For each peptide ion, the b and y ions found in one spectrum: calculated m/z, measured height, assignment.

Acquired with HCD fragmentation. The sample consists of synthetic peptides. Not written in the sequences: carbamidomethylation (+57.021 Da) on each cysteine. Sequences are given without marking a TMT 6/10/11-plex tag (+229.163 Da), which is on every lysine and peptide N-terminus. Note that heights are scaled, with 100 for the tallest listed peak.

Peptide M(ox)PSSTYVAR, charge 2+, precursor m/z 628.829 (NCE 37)
175.1190 39 y1
246.1561 5 y2
345.2245 2 y3
377.2056 16 b1
440.7298 2 y8^2
561.2904 2 b3
609.3355 5 y5
648.3224 2 b4
696.3675 11 y6
749.3701 10 b5
783.3995 6 y7
880.4523 100 y8
912.4334 8 b6
1011.5018 3 b7
1082.5389 2 b8

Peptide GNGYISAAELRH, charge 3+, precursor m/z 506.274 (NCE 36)
156.0768 67 y1
287.1917 2 b1
312.1779 4 y2
313.1745 6 y5^2
348.6930 3 y6^2
392.2090 3 y7^2
401.2346 6 b2
425.2619 20 y3
458.2561 67 b3
554.3045 14 y4
621.3194 100 b4
625.3416 29 y5
681.3724 4 b11^2
696.3787 20 y6
734.4034 14 b5
783.4108 52 y7
821.4355 6 b6
896.4948 5 y8
1092.5522 2 b9

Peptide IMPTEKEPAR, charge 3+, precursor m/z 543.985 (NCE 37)
175.1190 93 y1
246.1561 3 y2
343.2088 53 y3
343.2543 33 b1
415.2583 18 y5^2
472.2514 4 y4
474.2948 35 b2
578.8298 40 y8^2
579.8515 24 b6^2
644.3728 100 b7^2
672.3952 7 b4
692.8992 6 b8^2
728.4177 31 b9^2
801.4378 8 b5
1156.6523 12 y8

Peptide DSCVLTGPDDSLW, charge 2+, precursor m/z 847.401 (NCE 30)
205.0972 31 y1
318.1812 16 y2
345.1971 8 b1
432.2292 3 b2
592.2598 12 b3
691.3282 50 b4
732.3199 7 y6
789.3414 11 y7
804.4123 100 b5
890.3890 7 y8
905.4600 78 b6
962.4814 37 b7
1003.4731 3 y9
1174.5612 9 b9
1289.5881 6 b10
1376.6201 14 b11
1489.7042 7 b12

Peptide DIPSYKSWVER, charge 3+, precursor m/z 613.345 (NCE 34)
175.1190 100 y1
304.1616 6 y2
345.1971 66 b1
403.2299 4 y3
458.2812 50 b2
517.3032 4 y6^2
581.8472 43 b6^2
589.3093 9 y4
598.8349 4 y7^2
625.3633 58 b7^2
642.3660 13 b4
676.3413 9 y5
690.8773 94 y9^2
718.4030 45 b8^2
747.4193 70 y10^2
767.9371 35 b9^2
805.4293 23 b5
832.4584 73 b10^2

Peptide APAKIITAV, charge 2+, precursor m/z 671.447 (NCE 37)
189.1234 4 y2
290.1711 2 y3
301.2073 100 b1
398.2601 2 b2
413.7812 36 b4^2
469.2972 5 b3
470.3232 79 b5^2
521.3471 5 y8^2
526.8652 88 b6^2
577.3891 69 b7^2
612.9077 30 b8^2
826.5551 3 b4
873.5970 3 y6
939.6392 2 b5
944.6342 2 y7
1041.6869 33 y8
1052.7233 2 b6

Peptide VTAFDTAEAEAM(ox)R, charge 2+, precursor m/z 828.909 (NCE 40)
175.1190 79 y1
322.1544 1 y2
329.2386 100 b1
393.1915 5 y3
430.2863 61 b2
501.3234 50 b3
593.2712 2 y5
648.3918 23 b4
763.4188 68 b5
864.4664 22 b6
894.3986 1 y8
935.5035 22 b7
1064.5461 22 b8
1135.5833 13 b9
1335.6630 2 b11

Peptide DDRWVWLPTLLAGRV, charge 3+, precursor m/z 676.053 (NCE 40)
308.6662 54 b3^2
345.1971 37 b1
401.7059 21 b4^2
402.2459 17 y4
451.2401 33 b5^2
460.2241 20 b2
515.3300 26 y5
544.2798 65 b6^2
600.8218 52 b7^2
699.8720 44 b9^2
729.4617 29 y7
756.4141 21 b10^2
812.9561 15 b11^2
826.5145 100 y8
841.4805 23 y14^2
901.4730 20 b5
939.5986 13 y9
1125.6779 20 y10

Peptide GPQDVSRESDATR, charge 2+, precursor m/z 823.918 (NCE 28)
175.1190 31 y1
276.1666 3 y2
287.1917 7 b1
347.2037 100 y3
462.2307 3 y4
485.2694 1 b7^2
510.7571 10 y9^2
512.3030 6 b3
549.2627 14 y5
549.7907 1 b8^2
627.3300 59 b4
650.8202 17 b10^2
678.3053 5 y6
680.8262 8 y12^2
686.3387 2 b11^2
726.3984 6 b5
736.8625 12 b12^2
813.4304 3 b6
921.4385 2 y8
969.5315 5 b7
1020.5068 27 y9
1098.5741 9 b8
1135.5338 2 y10
1185.6061 2 b9
1300.6331 77 b10
1360.6451 1 y12
1371.6702 2 b11
1472.7179 13 b12

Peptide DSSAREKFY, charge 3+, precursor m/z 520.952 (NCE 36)
182.0812 12 y1
329.1496 7 y2
345.1971 26 b1
373.7034 10 b5^2
432.2292 10 b2
438.2246 4 b6^2
486.2792 3 y5^2
519.2612 34 b3
521.7978 5 y6^2
565.3138 6 y7^2
590.2983 25 b4
608.8298 100 y8^2
686.4075 18 y3
815.4501 19 y4
875.4420 8 b6